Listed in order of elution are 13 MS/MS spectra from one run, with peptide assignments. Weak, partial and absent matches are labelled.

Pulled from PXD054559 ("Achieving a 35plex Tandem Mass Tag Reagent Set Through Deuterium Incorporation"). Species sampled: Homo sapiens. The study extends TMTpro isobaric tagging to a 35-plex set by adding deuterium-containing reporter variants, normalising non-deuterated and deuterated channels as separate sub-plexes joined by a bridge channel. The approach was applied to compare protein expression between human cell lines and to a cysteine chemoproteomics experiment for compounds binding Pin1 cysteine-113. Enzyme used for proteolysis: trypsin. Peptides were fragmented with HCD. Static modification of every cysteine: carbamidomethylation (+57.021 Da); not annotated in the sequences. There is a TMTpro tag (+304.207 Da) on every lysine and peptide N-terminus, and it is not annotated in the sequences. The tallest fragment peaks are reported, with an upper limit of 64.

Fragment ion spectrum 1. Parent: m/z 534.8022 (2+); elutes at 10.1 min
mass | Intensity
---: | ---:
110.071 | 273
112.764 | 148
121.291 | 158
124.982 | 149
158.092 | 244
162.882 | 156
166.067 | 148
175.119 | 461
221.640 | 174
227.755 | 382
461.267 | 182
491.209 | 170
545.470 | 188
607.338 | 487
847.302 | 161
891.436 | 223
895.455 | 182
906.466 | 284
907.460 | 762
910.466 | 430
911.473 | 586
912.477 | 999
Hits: no reliable match

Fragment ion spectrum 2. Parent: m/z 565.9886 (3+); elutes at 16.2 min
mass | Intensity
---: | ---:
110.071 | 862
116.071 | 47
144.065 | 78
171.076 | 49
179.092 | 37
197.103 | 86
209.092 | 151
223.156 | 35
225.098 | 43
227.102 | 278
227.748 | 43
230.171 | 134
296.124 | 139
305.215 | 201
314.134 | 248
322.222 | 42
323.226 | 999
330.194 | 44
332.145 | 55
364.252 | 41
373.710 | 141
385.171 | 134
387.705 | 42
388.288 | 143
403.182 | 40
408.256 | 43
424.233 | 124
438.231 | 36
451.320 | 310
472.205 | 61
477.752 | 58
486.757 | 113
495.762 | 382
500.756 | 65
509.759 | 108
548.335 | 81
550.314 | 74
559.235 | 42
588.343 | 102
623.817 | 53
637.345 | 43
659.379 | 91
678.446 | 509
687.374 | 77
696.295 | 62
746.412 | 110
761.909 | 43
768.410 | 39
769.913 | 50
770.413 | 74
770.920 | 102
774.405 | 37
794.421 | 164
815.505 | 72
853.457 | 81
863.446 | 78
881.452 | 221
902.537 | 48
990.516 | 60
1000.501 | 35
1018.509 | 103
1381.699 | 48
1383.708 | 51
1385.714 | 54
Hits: no reliable match

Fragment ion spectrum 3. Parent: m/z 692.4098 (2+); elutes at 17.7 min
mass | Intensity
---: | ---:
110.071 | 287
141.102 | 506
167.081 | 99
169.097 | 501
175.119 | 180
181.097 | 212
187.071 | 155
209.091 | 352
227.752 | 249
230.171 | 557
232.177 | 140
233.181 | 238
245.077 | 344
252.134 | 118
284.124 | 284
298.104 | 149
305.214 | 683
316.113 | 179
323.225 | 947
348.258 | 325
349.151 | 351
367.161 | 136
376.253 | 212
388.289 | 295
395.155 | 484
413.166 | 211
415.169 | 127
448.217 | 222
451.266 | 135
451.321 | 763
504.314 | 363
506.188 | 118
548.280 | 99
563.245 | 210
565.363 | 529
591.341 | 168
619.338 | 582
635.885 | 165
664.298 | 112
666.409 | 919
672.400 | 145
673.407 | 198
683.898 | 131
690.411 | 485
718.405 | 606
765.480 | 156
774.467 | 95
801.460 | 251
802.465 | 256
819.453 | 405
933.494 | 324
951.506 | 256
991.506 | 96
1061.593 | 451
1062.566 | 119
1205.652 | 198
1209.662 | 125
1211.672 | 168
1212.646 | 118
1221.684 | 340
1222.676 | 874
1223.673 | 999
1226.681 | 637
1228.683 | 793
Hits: no reliable match

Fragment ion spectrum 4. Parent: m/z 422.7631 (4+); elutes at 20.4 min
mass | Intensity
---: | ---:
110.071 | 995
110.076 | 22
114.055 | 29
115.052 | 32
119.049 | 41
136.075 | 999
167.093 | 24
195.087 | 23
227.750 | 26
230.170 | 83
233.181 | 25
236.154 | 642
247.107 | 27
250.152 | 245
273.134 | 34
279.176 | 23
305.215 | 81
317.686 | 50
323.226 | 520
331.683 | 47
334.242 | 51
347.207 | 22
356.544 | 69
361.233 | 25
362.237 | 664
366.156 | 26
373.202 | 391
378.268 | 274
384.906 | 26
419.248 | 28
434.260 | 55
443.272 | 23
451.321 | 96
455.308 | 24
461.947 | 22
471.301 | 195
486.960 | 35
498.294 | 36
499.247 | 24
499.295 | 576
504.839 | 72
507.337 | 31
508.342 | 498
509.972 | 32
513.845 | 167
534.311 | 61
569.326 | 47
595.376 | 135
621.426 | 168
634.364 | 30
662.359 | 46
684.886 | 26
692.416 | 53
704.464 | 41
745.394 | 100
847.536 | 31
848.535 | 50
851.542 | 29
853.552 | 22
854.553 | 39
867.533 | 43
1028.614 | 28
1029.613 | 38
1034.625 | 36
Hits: no reliable match

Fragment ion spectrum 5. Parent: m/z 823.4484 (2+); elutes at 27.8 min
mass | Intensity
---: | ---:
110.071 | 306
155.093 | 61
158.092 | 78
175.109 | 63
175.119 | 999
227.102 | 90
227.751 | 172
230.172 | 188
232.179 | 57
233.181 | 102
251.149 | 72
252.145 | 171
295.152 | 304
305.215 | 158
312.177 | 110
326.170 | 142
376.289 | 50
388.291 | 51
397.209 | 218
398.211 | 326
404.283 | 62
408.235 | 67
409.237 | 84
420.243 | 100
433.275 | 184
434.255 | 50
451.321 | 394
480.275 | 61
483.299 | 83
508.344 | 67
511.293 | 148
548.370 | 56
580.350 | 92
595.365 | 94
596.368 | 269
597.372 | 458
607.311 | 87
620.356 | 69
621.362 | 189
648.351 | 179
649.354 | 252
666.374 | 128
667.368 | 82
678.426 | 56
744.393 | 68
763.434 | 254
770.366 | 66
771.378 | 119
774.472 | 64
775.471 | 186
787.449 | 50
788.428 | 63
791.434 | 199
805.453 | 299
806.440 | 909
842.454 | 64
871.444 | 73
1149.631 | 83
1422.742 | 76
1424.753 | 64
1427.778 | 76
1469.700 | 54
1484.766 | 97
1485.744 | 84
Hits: no peptide assigned

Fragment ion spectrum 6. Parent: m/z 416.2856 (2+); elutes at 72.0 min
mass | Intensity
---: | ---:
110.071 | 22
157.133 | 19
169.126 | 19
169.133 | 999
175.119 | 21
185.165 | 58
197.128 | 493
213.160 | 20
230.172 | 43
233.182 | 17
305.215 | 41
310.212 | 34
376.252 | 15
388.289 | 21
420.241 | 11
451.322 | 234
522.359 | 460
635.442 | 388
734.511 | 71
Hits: unknown

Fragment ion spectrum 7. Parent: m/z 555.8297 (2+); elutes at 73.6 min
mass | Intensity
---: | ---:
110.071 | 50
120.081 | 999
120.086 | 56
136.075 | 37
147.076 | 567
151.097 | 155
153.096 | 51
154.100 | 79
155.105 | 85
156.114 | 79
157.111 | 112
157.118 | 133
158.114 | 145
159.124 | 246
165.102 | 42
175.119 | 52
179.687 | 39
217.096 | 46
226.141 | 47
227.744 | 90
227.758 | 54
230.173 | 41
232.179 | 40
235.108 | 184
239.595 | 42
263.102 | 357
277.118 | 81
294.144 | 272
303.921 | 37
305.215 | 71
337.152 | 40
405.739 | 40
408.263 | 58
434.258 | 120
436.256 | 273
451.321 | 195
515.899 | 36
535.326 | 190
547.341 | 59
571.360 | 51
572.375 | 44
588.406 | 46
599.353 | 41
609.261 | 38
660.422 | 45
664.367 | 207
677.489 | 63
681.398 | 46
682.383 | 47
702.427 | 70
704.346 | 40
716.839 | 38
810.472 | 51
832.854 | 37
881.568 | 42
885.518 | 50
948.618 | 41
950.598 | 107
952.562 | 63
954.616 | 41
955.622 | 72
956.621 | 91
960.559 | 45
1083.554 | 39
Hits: unidentified

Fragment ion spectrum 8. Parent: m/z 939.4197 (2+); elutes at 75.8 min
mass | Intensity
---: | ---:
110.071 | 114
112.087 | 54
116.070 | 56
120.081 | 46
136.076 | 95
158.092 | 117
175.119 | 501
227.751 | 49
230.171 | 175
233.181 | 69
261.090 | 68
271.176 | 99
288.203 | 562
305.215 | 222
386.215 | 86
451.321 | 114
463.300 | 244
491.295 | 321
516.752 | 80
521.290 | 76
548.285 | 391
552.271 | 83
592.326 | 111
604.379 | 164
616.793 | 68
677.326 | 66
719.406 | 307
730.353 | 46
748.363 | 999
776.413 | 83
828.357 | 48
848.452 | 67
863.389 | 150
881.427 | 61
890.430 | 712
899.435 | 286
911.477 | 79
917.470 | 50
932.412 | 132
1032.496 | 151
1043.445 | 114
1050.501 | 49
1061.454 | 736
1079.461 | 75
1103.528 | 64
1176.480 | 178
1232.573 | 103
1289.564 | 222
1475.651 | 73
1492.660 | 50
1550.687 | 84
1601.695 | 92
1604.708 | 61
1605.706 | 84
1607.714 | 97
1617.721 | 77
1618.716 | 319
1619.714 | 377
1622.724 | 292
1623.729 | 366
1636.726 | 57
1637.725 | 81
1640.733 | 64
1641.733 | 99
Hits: no peptide assigned

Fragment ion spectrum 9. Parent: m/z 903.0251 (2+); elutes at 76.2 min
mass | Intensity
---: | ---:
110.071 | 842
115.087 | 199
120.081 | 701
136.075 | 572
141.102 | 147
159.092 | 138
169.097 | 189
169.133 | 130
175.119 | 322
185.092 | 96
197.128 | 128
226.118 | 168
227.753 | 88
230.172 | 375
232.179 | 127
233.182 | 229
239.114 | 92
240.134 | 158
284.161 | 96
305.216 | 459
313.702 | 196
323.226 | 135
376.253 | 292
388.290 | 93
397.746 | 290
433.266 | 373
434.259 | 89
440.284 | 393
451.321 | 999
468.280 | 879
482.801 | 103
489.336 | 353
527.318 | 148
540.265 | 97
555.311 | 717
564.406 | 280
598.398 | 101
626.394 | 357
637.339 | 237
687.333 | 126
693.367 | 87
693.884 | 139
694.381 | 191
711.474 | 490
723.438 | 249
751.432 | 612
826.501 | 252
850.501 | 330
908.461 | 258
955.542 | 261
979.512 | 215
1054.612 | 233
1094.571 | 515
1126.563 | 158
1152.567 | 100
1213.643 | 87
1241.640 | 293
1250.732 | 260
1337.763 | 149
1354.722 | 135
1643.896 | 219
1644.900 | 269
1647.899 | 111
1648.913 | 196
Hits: {"MTTLEDVFLK": "outside chance"}
What each peak is: y1 = 451.321; y2 = 564.406; y3 = 711.474; y6 = 1054.612; b4 = 751.432; b7 = 1094.571; b8 = 1241.640; b9 = 1354.722; y8-H2O = 1250.732; a4 = 723.438; a8 = 1213.643; immonium F = 120.081; cleaved tag = 305.216

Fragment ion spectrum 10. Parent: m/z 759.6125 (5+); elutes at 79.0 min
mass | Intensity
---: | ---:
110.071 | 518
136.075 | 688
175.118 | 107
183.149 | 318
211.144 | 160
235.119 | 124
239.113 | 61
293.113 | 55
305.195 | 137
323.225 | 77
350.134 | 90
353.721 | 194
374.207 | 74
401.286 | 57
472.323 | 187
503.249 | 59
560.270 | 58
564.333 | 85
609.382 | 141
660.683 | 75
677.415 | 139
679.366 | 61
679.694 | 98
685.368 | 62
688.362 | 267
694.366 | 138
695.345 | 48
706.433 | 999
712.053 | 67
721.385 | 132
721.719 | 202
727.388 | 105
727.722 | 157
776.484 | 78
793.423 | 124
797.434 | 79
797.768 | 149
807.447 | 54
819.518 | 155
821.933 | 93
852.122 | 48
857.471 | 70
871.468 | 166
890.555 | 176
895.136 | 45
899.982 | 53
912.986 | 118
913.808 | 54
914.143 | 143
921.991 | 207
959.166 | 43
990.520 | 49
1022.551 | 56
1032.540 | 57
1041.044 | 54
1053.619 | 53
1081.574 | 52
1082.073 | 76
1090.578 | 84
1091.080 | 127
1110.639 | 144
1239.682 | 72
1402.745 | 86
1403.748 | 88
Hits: no peptide assigned

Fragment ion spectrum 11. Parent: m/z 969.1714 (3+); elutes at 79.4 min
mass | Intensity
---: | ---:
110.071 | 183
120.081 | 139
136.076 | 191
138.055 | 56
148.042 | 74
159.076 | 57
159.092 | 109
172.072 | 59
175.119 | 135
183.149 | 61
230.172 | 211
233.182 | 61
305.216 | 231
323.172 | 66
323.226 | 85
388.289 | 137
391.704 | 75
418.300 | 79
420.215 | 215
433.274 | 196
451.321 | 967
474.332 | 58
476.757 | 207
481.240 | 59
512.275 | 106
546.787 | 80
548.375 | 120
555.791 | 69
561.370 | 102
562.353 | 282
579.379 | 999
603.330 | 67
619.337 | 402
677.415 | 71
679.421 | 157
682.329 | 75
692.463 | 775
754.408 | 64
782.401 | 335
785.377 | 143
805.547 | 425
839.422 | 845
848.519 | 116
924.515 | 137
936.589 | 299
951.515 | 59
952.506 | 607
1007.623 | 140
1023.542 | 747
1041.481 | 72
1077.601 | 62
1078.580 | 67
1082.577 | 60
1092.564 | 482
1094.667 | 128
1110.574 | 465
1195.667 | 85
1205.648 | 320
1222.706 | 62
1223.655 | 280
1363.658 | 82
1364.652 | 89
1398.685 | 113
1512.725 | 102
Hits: not identified

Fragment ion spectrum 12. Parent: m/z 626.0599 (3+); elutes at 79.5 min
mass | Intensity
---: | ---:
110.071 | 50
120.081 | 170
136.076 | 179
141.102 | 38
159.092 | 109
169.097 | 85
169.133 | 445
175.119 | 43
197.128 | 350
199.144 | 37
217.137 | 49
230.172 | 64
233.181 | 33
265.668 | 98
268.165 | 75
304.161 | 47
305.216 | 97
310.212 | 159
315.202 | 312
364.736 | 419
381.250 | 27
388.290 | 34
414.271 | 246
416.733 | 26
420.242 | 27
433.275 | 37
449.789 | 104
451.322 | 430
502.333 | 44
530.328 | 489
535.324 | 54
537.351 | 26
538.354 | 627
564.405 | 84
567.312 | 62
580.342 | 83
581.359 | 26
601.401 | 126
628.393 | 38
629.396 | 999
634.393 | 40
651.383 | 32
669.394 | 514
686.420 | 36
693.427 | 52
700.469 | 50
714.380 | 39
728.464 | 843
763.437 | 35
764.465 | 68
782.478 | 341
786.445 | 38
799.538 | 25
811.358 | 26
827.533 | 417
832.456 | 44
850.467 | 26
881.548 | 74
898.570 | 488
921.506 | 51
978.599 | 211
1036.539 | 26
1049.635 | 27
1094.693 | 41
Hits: unidentified

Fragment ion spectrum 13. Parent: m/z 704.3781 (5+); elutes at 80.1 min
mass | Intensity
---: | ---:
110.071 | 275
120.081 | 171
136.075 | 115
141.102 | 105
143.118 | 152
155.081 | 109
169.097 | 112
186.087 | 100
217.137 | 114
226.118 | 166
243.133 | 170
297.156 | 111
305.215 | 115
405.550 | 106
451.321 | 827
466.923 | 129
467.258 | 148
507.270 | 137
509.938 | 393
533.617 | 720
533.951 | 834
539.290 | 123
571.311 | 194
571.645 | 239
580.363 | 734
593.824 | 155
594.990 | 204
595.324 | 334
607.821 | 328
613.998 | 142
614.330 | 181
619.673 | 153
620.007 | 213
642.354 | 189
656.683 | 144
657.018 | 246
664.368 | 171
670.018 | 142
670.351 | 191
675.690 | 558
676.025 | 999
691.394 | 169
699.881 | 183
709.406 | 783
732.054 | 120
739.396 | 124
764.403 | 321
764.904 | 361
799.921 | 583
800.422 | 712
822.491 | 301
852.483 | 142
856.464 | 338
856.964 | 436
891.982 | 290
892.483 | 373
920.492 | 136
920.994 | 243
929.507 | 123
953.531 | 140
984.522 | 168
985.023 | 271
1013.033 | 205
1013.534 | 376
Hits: no reliable match